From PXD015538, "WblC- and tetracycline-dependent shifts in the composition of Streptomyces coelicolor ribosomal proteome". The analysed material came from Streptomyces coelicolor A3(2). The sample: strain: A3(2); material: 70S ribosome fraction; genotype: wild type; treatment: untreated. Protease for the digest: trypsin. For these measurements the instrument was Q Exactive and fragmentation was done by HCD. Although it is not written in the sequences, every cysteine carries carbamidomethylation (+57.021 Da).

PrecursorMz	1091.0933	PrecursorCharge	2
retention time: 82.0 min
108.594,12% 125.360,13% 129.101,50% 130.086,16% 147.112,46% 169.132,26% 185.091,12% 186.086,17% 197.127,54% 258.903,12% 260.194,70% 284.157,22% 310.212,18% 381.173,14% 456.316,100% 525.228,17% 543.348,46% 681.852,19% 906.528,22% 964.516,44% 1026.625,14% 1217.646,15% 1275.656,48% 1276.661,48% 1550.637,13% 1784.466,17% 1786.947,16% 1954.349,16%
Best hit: [Gln->pyro-Glu]-QVGQEIGRIPVDSIYSPVLK, good, 90%
Formula: C99H161N25O30 | Monoisotopic mass: 2180.1841 Da | Error: -5.5 ppm | Cleavages seen: 8 of 19 | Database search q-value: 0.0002 | Source protein: DNA-directed RNA polymerase subunit alpha (rpoA, P60312) | Location: 154-173 | Organism: Streptomyces coelicolor | Measured neutral mass: 2180.172 Da | Stretches of unproven order: Q1-E5, I6-I9, P10-D12, I14-Y15, P17-V18
Ion assignments:
108.594,12%[?] 125.360,13%[?] 129.101,50%[y1-H2O] 130.086,16%[y1-NH3] 147.112,46%[y1] 169.132,26%[PV-CO internal] 185.091,12%[SP internal] 186.086,17%[GQ internal] 197.127,54%[PV internal] 258.903,12%[?] 260.194,70%[y2] 284.157,22%[SPV internal] 310.212,18%[IPV internal] 381.173,14%[?] 456.316,100%[y4] 525.228,17%[b5] 543.348,46%[y5] 681.852,19%[b13++] 906.528,22%[y8] 964.516,44%[b9] 1026.625,14%[?] 1217.646,15%[?] 1275.656,48%[b12] 1276.661,48%[b12 isotope] 1550.637,13%[?] 1784.466,17%[?] 1786.947,16%[?] 1954.349,16%[?]